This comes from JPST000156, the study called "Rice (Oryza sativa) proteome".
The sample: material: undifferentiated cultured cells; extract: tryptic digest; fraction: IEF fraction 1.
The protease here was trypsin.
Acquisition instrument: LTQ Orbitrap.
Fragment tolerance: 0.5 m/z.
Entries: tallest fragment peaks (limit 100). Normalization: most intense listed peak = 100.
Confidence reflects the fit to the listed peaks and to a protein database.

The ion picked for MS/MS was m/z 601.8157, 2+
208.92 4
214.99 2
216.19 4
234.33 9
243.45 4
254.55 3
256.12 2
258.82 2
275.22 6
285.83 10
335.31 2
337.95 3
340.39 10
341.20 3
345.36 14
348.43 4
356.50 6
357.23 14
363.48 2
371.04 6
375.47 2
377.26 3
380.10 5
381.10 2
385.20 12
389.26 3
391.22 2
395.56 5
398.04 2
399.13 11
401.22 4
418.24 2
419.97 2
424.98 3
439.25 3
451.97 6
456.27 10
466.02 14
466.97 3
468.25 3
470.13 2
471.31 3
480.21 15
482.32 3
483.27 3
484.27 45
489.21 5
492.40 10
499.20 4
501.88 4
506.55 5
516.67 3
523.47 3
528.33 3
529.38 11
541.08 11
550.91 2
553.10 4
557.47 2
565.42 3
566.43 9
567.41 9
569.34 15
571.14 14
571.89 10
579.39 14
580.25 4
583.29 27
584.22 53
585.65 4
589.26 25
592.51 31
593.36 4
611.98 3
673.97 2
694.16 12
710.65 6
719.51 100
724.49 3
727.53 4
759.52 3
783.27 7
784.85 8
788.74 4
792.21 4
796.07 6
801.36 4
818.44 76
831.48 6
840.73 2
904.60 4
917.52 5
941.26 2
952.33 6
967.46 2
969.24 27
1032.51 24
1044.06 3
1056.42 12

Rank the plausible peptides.
GIDVVLNEESK (very high)

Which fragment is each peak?
- y6, 719.51
- y7, 818.44
- b5, 484.27
- parent-H2O(2+), 592.51
- b9, 969.24
- y5-NH3, 589.26
- y9, 1032.51
- a6, 569.34
- a4, 357.23
- b6-H2O, 579.39
- b4, 385.20
- b10, 1056.42
- y4, 492.40
- a5, 456.27
- y2, 234.33
- y8, 917.52
- y2-H2O, 216.19
- y7-NH3, 801.36
- b6-H2O M+1, 580.25